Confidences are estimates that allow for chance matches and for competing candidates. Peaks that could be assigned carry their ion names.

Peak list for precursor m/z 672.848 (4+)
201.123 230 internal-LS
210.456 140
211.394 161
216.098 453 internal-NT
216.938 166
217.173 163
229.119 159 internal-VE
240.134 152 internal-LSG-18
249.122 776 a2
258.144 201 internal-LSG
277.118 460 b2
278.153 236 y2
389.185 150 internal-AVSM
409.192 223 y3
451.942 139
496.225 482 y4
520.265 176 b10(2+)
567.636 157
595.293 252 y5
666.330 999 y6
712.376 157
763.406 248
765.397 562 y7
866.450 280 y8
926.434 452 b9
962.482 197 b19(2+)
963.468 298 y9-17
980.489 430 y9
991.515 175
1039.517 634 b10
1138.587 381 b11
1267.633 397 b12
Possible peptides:
* FEALAAHDALVELSGALNTVAVSMMK, 99%
Theoretical neutral mass: 2687.3663 Da
Cleavages seen: 13 of 25
From protein: Fumarate hydratase, mitochondrial (FH, A0A671VNF3)
Precursor neutral mass: 2687.363 Da

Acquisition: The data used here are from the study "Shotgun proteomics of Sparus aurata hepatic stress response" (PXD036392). Organism of origin: Sparus aurata. Digested with trypsin. MS instrument: Q Exactive.